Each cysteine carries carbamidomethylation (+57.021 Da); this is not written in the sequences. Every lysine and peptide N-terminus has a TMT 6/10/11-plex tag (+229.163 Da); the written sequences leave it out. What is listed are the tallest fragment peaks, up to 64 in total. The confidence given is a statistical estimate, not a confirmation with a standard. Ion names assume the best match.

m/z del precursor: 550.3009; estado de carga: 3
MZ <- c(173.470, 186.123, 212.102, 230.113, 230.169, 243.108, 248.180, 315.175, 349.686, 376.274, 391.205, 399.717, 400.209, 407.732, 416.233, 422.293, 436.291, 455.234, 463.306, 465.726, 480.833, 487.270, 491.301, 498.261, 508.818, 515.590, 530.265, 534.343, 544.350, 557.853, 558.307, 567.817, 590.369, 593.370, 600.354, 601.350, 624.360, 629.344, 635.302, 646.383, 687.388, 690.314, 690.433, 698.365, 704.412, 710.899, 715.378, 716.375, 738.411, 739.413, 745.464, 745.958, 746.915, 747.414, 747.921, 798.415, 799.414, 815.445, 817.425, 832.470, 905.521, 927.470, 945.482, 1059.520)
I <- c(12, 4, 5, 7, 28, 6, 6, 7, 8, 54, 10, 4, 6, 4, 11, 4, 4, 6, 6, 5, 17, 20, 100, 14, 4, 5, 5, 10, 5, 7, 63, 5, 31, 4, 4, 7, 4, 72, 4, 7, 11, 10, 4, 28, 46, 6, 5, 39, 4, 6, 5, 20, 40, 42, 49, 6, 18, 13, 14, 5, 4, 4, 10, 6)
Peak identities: y1 (376.274); y2 (491.301); y3 (590.369); y4 (704.412); y5 (832.470); b2 (416.233); b3 (487.270); b4 (558.307); b5 (629.344); b6 (716.375); b7 (817.425); b8 (945.482); b9 (1059.520); y4-NH3 (687.388); y5-NH3 (815.445); y5-H2O++ (407.732); b6-H2O (698.365); b7-H2O (799.414); b8-H2O (927.470); a5 (601.350); int. TQ-H2O (212.102); int. TQ (230.113); int. QN (243.108); cleaved tag (230.169)
Proposed peptide: ADAAASTQNVDK (confidence 0.99)
Chemical formula: C63[13C]8H119N17[15N]2O25
Precursor mass error: -1.5 ppm
Bond coverage: 10 of 11
Organism: Chaetomium thermophilum
Measured neutral mass: 1647.881 Da
Order taken from the database: A1-D2

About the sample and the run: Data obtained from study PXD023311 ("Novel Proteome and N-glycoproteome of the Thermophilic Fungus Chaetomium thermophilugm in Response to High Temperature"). The origin of the sample is Thermochaetoides thermophila. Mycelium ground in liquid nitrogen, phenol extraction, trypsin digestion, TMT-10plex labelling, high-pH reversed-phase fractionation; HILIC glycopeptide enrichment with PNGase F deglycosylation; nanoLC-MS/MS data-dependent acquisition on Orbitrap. Sample conditions: strain: CGMCC 3.17990; material: mycelium; medium: CCM medium; time: 3 days growth; temperature: 30, 50 and 55 °C mixed in one TMT set; fraction: 7. The peptides come from proteins digested with trypsin. Instrument: Q Exactive Plus (fragmentation by HCD).